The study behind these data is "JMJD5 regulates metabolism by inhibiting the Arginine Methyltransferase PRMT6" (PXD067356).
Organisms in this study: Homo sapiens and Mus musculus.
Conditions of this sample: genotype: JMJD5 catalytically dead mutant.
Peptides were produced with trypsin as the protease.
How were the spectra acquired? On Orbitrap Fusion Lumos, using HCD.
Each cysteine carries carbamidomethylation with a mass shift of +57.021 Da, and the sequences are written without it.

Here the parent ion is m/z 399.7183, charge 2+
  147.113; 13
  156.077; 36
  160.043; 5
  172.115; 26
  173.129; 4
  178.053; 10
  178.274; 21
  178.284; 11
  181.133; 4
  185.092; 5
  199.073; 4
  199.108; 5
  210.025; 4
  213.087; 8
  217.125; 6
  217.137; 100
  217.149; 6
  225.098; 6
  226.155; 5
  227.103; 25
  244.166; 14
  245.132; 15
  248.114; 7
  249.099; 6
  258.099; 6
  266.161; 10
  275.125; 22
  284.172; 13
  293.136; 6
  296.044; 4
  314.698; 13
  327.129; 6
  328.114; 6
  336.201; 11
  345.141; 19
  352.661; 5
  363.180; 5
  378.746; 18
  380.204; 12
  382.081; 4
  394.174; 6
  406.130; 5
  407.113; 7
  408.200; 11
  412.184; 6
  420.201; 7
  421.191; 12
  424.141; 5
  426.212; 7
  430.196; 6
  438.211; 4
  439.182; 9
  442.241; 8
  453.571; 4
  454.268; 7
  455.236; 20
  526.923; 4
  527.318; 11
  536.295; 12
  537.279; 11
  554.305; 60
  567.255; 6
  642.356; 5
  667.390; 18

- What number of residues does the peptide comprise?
  Number of residues: 7.

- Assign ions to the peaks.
  147.11 = y1; 284.17 = y2; 455.24 = y4; 554.31 = y5; 667.39 = y6; 245.13 = b2; 266.16 = y2-H2O; 380.20 = y3-H2O; 438.21 = y4-NH3; 537.28 = y5-NH3; 217.14 = a2; 408.20 = int. VGNH

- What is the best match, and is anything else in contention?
  MIVGNHK
Match probability: 0.99

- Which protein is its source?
  Glycerol-3-phosphate acyltransferase 4 (GPAT4, Q86UL3, Homo sapiens), residues 445 to 451.

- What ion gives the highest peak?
  You are looking at a2 at m/z 217.137, which corresponds to the first 2 residues (MI), charge 1+, minus CO.

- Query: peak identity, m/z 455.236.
  You are looking at y4 at m/z 455.236, which corresponds to the last 4 residues (GNHK), charge 1+.